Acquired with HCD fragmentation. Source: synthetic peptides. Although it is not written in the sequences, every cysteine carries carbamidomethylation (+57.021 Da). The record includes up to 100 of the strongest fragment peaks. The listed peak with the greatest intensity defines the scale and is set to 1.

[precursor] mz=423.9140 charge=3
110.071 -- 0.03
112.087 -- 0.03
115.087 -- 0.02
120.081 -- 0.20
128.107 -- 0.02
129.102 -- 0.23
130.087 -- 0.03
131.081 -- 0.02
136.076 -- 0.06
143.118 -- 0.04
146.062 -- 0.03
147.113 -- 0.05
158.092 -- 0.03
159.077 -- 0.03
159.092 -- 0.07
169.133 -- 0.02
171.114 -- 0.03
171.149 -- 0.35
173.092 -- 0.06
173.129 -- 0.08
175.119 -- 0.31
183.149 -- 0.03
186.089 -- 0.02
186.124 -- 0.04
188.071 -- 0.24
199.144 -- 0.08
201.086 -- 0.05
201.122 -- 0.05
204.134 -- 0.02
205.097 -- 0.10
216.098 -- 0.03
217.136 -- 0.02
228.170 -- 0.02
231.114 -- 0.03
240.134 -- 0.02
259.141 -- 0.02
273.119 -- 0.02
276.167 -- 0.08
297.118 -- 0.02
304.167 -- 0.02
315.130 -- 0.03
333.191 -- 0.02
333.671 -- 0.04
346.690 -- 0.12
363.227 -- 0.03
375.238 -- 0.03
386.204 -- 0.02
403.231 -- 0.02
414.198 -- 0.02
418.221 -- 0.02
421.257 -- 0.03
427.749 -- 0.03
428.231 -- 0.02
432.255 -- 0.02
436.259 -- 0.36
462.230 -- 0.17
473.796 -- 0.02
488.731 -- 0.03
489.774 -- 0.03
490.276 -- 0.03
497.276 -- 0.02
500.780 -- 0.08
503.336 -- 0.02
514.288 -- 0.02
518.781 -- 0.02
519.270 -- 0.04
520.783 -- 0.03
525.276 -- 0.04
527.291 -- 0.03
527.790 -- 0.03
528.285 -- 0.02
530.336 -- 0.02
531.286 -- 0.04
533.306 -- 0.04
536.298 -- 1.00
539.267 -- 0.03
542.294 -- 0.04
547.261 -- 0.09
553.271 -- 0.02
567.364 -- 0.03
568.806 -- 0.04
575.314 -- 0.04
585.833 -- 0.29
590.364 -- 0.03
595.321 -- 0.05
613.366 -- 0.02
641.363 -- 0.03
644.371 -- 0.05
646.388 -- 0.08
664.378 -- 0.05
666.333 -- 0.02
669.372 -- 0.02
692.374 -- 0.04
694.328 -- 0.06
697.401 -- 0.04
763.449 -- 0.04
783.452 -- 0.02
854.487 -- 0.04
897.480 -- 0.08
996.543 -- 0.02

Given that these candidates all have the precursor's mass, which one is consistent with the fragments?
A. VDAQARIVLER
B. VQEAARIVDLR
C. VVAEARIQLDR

C fits best. Counting the matched b and y ions gives 4 for A, 3 for B and 9 for C.

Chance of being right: 99%
Fragment assignments: 112.087 Imm-R-NH3; 143.118 internal VA-CO; 158.092 y1-NH3; 171.114 internal VA; 171.149 a2; 173.092 internal AE-CO; 175.119 y1; 199.144 b2; 201.086 internal AE; 273.119 y2-NH3; 386.204 y3-NH3; 403.231 y3; 427.749 y7-NH3 2+; 436.259 y7 2+; 500.780 y8 2+; 527.291 y9-H2O 2+; 527.790 y9-NH3 2+; 531.286 y4; 536.298 y9 2+; 585.833 y10 2+; 644.371 y5; 783.452 y6-NH3; 854.487 y7-NH3